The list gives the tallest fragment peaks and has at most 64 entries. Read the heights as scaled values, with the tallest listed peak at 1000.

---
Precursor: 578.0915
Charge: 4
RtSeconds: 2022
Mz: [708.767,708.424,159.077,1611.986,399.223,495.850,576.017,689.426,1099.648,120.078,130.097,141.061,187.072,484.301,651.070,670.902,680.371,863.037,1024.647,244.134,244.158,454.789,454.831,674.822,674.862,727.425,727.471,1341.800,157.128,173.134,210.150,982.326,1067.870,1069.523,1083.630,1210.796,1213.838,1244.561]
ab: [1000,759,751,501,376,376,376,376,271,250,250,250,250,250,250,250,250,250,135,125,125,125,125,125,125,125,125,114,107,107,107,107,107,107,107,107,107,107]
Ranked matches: {"DAGDLLIGTIKLPLTLSSKPTR": 0.90}
Chemical formula: C103H181N27O32
Calculated monoisotopic mass: 2308.3366 Da
Mass error: +0.1 ppm
Intensity explained: 40%
Bonds covered: 5 of 21
Residues the ladder does not order: D1-A2, D4-L6, G8-L12, P13-R22
Marked peaks:
159.077	a2
187.072	b2
399.223	internal-GDLL
680.371	b7-H2O
689.426	y19+++
708.424	y20+++
863.037	y16++
1099.648	y10
1611.986	y15

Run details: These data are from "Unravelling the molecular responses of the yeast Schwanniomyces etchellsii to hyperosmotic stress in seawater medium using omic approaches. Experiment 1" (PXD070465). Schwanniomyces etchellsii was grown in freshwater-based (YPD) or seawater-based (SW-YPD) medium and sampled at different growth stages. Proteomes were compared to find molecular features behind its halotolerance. Conditions of this sample: organism: Schwanniomyces etchellsii; strain: CECT 11406; material: yeast cells. Proteins were proteolysed with trypsin. MS/MS acquired on TripleTOF 6600+.